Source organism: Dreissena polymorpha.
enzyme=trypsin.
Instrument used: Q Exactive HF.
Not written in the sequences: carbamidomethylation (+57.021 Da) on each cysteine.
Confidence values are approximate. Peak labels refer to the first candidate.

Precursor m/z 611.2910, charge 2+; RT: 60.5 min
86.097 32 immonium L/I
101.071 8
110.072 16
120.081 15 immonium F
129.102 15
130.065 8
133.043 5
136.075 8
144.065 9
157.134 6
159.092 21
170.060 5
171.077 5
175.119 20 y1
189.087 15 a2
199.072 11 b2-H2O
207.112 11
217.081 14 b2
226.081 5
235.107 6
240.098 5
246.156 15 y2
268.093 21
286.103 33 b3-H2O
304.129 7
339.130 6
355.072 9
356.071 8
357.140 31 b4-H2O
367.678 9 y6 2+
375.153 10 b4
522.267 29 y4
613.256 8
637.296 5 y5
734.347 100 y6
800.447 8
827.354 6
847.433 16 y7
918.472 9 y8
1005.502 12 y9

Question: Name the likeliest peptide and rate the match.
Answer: DTSALPDFEAR
Conf.: high